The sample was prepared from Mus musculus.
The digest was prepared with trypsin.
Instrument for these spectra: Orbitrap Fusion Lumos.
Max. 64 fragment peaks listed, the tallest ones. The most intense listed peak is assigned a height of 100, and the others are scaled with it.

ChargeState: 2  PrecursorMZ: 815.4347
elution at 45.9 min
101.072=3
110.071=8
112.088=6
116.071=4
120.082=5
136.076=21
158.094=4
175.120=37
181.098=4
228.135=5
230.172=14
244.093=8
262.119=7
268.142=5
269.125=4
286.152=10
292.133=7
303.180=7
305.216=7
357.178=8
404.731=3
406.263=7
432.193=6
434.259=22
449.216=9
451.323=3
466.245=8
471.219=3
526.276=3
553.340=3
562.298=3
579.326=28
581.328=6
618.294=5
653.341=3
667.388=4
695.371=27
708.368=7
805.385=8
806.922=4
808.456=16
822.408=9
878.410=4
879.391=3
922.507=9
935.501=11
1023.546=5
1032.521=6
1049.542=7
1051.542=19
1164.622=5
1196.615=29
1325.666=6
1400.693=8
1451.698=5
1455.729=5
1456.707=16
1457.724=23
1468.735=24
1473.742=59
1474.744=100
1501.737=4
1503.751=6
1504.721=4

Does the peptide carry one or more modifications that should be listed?
Yes, the peptide carries a TMTpro tag on the N-terminus.

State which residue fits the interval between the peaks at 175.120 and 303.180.
The observed gap, 128.060, agrees with the residue mass of glutamine (Q), 128.059.

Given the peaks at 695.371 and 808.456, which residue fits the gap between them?
The peaks are 113.085 apart, matching leucine or isoleucine (L/I) with residue mass 113.084.

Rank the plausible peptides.
- (+304.21)-EFNLNELYQR (confidence 99%)

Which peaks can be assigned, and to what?
  175.120 y(1)+
  1196.615 y(9)+
  579.326 y(4)+
  695.371 b(3)+
  434.259 b(1)+
  136.076 imm Y
  1051.542 b(6)+
  808.456 b(4)+
  935.501 y(7)+
  286.152 y(2)-NH3+
  822.408 y(6)+
  922.507 b(5)+
  449.216 y(3)-NH3+
  357.178 int LNE
  244.093 int NE
  805.385 y(6)-NH3+
  466.245 y(3)+
  262.119 int FN
  303.180 y(2)+
  406.263 a(1)+
  1049.542 y(8)+
  305.216 whole tag
  292.133 int YQ
  708.368 y(5)+
  581.328 b(2)+
  112.088 imm R-NH3
  1032.521 y(8)-NH3+
  1164.622 b(7)+
  1023.546 a(6)+
  228.135 int NL
  120.082 imm F
  158.094 y(1)-NH3+
  806.922 precursor-NH3++
  553.340 a(2)+
  101.072 imm Q
  471.219 int NLNE
  562.298 y(4)-NH3+

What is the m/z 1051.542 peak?
m/z 1051.542 corresponds to b(6)+, i.e. the first 6 residues (EFNLNE), charge 1+.

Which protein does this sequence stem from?
Thioredoxin-related transmembrane protein 2 (Tmx2, Q9D710), residues 254 to 263.

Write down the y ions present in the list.
y1, y2, y3, y4, y5, y6, y7, y8 and y9.

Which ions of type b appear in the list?
b1, b2, b3, b4, b5, b6 and b7.